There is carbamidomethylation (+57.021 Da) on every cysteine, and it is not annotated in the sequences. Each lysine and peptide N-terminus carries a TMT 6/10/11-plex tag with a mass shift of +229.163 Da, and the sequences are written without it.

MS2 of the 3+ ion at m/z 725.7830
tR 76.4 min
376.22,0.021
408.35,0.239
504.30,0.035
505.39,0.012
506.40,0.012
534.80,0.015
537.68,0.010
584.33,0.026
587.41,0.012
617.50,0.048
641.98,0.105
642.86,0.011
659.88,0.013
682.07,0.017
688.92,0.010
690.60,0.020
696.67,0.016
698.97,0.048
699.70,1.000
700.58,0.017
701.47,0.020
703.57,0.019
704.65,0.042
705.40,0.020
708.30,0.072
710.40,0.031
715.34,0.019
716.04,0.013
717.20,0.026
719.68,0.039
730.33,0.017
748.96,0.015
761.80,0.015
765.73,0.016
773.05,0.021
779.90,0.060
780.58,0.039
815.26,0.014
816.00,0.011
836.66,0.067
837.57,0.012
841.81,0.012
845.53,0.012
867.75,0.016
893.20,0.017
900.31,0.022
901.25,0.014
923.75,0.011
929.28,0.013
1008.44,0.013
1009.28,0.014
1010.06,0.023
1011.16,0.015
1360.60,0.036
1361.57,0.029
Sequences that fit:
#1 KIDPVGVDYILQK - 99%
Monoisotopic mass: 2174.3283 Da | Precursor error: -0.5 ppm | Bond coverage: 6 of 12 | From protein: Bridge-like lipid transfer protein family member 1 (Bltp1, A2AAE1) | Residues: 4942-4954 | Neutral mass: 2174.327 Da
Fragment annotation: y1+ (376.22); y2+ (504.30); y3+ (617.50); y10+ (1360.60); b3++ (408.35); b7++ (584.33); b8++ (641.98); b10++ (779.90); b11++ (836.66); y2+ isotope (505.39); y10+ isotope (1361.57)

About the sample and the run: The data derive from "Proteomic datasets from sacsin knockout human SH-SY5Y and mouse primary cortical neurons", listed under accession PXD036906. Taxon: Mus musculus. Lysates acetone precipitated, reduced, alkylated, trypsin digested, TMT labelled and mixed, high pH reversed-phase fractionated into 24 concatenated fractions; nanoLC C18 on Orbitrap Fusion Lumos in SPS-MS3 mode. Proteins were subjected to digestion with trypsin. Fragmentation was done with CID. Low-resolution MS/MS; allow 0.5 m/z on fragment masses.